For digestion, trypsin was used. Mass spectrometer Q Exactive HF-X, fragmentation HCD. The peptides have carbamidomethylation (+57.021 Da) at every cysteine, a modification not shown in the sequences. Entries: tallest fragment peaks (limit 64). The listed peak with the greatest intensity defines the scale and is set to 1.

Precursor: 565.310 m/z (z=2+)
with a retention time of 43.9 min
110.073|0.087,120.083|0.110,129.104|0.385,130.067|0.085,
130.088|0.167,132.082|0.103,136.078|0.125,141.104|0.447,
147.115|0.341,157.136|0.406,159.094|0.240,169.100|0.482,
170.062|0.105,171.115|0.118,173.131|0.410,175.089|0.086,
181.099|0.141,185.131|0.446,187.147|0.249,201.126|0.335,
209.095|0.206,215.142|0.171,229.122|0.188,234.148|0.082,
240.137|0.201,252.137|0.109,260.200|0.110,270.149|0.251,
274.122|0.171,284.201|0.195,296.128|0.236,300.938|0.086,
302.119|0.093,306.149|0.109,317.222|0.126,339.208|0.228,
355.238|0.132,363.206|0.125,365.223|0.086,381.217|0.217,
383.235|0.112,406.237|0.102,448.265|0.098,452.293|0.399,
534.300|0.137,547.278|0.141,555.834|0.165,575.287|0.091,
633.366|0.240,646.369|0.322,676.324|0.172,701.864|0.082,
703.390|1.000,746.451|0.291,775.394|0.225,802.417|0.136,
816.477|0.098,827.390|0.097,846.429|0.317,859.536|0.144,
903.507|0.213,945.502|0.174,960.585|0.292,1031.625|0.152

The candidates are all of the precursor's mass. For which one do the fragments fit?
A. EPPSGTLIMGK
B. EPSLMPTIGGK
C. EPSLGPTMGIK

C, namely EPSLGPTMGIK. Matched b and y fragment ions: 3 for A, 4 for B and 8 for C.

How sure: near certain, 99%
Interpreted peaks: {"y1": 147.115, "y2": 260.200, "y3": 317.222, "y4": 448.265, "y6": 646.369, "y7": 703.390, "y8": 816.477, "y9": 903.507, "y1-H2O": 129.104, "y1-NH3": 130.088, "b2-H2O": 209.095, "b3-H2O": 296.128}
Apparently also in the isolation window: ALVAVEGDIDK, charge 2, m/z 565.32; its peaks: b2 185.131, b3 284.201, b4 355.238, y5 547.278, y6 676.324, y7 775.394, y8 846.429, y9 945.502